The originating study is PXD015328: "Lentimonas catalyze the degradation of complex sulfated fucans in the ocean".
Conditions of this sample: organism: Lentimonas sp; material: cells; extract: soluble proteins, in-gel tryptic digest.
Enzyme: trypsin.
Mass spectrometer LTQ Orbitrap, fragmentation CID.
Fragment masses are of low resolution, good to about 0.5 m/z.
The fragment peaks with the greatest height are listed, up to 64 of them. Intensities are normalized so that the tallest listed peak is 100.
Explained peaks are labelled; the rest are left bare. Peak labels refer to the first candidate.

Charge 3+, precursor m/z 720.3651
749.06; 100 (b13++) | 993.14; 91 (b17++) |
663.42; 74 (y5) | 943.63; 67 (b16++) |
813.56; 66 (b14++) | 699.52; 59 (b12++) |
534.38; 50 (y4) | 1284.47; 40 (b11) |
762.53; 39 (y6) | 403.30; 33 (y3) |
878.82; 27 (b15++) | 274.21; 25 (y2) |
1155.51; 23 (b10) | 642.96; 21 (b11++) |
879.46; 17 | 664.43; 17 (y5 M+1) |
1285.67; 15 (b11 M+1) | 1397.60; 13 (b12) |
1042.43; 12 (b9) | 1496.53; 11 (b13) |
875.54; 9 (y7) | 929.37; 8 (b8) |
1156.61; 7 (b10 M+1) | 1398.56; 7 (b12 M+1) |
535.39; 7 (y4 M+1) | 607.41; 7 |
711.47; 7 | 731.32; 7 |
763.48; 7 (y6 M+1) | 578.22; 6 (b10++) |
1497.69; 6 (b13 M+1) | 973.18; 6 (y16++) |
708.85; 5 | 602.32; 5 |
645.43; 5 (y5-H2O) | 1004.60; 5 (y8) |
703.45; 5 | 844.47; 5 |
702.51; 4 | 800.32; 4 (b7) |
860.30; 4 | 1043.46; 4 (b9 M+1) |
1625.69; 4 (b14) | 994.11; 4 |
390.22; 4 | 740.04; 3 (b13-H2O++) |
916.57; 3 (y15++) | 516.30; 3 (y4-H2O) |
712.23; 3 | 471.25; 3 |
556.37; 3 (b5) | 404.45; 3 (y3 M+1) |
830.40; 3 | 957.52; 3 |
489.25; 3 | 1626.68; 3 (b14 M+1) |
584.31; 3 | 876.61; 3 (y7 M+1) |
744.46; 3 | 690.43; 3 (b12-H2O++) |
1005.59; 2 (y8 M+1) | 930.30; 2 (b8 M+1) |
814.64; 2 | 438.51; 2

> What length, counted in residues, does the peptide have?
The peptide has 18 residues.

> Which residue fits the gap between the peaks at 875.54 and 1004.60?
Spacing 129.06 -> glutamate (E), residue mass 129.04.

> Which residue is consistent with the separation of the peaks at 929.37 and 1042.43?
The interval measures 113.06 and matches leucine or isoleucine (L/I), residue mass 113.08.

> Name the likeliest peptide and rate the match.
1. VDLLDDEELLELVEMEVR | very high, 99%

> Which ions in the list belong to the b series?
b5, b7, b8, b9, b10, b11, b12, b13, b14, b15, b16 and b17.

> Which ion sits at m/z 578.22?
Ion b10++ is the peak at m/z 578.22: the first 10 residues (VDLLDDEELL), charge 2+.